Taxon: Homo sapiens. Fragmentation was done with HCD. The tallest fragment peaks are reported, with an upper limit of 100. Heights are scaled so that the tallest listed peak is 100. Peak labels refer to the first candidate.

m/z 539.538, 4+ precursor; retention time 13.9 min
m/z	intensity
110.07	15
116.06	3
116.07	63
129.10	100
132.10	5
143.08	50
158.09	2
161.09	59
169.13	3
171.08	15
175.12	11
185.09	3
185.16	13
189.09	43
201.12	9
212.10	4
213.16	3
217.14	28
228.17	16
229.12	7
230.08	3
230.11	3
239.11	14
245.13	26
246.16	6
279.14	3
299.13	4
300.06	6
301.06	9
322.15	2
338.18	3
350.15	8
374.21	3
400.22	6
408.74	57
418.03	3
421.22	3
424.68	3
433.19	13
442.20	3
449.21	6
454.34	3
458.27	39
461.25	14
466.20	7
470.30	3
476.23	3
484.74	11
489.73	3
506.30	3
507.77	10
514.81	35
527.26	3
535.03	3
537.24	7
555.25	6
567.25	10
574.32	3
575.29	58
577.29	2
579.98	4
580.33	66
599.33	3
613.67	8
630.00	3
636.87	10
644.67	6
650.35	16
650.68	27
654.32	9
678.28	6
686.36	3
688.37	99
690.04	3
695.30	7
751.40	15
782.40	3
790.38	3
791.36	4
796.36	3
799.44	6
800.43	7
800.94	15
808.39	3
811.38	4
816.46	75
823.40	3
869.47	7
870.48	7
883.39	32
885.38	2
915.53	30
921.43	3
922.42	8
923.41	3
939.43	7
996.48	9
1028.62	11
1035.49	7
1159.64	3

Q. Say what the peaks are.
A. y1 +R at 175.12 | y2 +A at 246.16 | y3 +Q at 374.21 | y4 +S at 461.25 | y5 +N at 575.29 | y6 +L at 688.37 | y7 +K at 816.46 | y7(2+) at 408.74 | y8 +V at 915.53 | y8(2+) at 458.27 | y9 +L at 1028.62 | y9(2+) at 514.81 | y10(2+) +M at 580.33 | y11(2+) +L at 636.87 | y13(2+) +ND at 751.40 | y14(2+) +V at 800.94 | y15(2+) +H at 869.47 | y15(3+) at 579.98 | y16(3+) +T at 613.67 | y18(3+) +TQ at 690.04 | b2 +ST at 189.09 | b5 +QTH at 555.25 | b6 +V at 654.32 | b8 +ND at 883.39 | b8(2+) at 442.20 | b9 +L at 996.48 | y1-NH3 at 158.09 | y7-NH3 at 799.44 | y7-NH3(2+) at 400.22 | y9-NH3(2+) at 506.30 | b2-H2O at 171.08 | b3-H2O at 299.13 | b5-H2O at 537.24 | b8-H2O(2+) at 433.19 | b9-H2O(2+) at 489.73 | a2 at 161.09 | a5 at 527.26 | precursor-H2O(4+) at 535.03 | int LV-CO at 185.16 | int DL-CO at 201.12 | int TQ-H2O at 212.10 | int LV at 213.16 | int LM-CO at 217.14 | int VK at 228.17 | int DL at 229.12 | int ND at 230.08 | int TQ at 230.11 | int TH at 239.11 | int LM at 245.13 | int THV at 338.18 | int LVKL at 454.34 | int HVND at 466.20 | imm(H) at 110.07

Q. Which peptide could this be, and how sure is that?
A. STQTHVNDLMLVKLNSQAR
How sure: 99%